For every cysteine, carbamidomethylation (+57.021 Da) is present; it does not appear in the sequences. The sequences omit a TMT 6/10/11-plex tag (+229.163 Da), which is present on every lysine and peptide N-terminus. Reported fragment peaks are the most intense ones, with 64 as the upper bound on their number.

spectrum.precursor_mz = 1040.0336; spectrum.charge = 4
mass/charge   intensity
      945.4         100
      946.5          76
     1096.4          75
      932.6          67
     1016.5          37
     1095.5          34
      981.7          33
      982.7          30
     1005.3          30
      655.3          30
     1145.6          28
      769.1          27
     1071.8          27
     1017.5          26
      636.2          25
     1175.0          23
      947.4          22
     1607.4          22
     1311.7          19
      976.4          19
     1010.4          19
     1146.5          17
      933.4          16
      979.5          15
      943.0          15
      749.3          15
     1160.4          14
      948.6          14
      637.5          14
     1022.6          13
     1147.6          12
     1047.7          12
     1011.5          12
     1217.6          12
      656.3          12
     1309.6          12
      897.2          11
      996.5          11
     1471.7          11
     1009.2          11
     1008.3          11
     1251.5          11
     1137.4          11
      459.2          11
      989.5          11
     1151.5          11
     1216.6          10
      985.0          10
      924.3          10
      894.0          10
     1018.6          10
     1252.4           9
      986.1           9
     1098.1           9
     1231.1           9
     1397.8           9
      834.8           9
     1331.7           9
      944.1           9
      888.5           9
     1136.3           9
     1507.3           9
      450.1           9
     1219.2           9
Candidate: TQPVGPTVDGGAQVQQAVNIECLSDFAEAPVLSVQFR, good, 90%
PTMs: only the fixed ones; Formula: C179[13C]4H291N48[15N]O59S; Mass error: -1.2 ppm; Share of listed intensity explained: 45%; Cleavages seen: 14 of 36; Residues whose order the peaks leave open: T1-Q2, P3-V4, G5-A12, Q13-A17, N19-I20, E21-D25, P30-V31, S33-V34, Q35-R37
Ion assignments: 450.1 y3; 459.2 b2; 636.2 y5; 655.3 b4; 656.3 b4 13C; 749.3 y6; 932.6 b17++; 945.4 y8; 946.5 y8 13C; 981.7 b18++; 1016.5 y9; 1017.5 y9 13C; 1095.5 b20++; 1098.1 y19++; 1145.6 y10; 1146.5 y10 13C; 1216.6 y11; 1231.1 b22-H2O++; 1309.6 b12; 1397.8 b25++

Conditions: The origin of the sample is Sus scrofa domesticus. The sample: material: lung tissue; tmt mix: control and hydrogen sulfide inhalation lung samples; fraction: fraction 4. Protein digestion was performed with trypsin. These are CID spectra acquired on Orbitrap Fusion Lumos. Fragments were measured at unit resolution, so match them within 0.5 m/z.